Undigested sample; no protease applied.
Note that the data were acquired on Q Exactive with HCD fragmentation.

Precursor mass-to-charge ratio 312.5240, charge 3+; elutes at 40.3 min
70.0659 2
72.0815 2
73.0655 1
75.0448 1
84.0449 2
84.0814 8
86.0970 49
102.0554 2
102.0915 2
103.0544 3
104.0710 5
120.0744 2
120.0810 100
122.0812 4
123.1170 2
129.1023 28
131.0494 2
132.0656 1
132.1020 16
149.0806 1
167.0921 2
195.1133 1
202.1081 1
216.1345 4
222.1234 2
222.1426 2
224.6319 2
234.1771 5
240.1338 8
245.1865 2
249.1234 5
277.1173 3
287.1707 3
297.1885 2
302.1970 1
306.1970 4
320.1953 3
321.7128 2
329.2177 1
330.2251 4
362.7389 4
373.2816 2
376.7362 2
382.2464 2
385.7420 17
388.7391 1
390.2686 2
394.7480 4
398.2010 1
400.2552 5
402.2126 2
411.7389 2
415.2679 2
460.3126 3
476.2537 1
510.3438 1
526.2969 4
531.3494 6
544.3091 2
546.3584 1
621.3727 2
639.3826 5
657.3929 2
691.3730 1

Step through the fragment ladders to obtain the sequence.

Precursor m/z 312.5240, charge 3+, neutral mass 934.550 Da.

Starting from water plus a proton (19.018), the y series reads from the C-terminus:
y1 132.1020: +113.0842 = L/I
y2 245.1865: +113.0845 = L/I
y3 373.2816: +128.0951 = K
y4 460.3126: +87.0310 = S
y5 531.3494: +71.0368 = A
Delta (MH+ - last y): 404.21 = a gap of unknown composition

b ladder (N-terminus first), start = proton (1.007):
b2 277.1173: +276.1100 = tentatively E + F, order unknown
b4 476.2537: +199.1364 = tentatively A + K, order unknown
b6 691.3730: +215.1193 = tentatively K + S, order unknown
Remaining mass between the last b ion and MH+ - H2O: 226.17 = perhaps L/I + L/I

Given the precursor mass, the b ion at 277.1173 and the y ion at 531.3494 break bonds that are 128.10 apart: K

The steps fix [276.1100]KASKLL, where a mass stands for residues that they leave open. L is written for L/I.

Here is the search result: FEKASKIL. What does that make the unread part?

276.1100 = FE (calculated 276.111)
The peptide's calculated mass is 934.549 Da.

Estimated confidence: very high
Assigned peaks: 132.1020 y1; 245.1865 y2; 373.2816 y3; 460.3126 y4; 531.3494 y5; 330.2251 y6++; 394.7480 y7++; 277.1173 b2; 476.2537 b4; 691.3730 b6; 222.1426 y4-NH3++; 321.7128 y6-NH3++; 385.7420 y7-H2O++; 249.1234 a2; 216.1345 internal-SK; 287.1707 internal-KAS; 329.2177 internal-SKI; 400.2552 internal-ASKI; 415.2679 internal-KASK; 84.0449 immonium E-H2O; 84.0814 immonium K-NH3; 86.0970 immonium L/I; 102.0554 immonium E; 120.0810 immonium F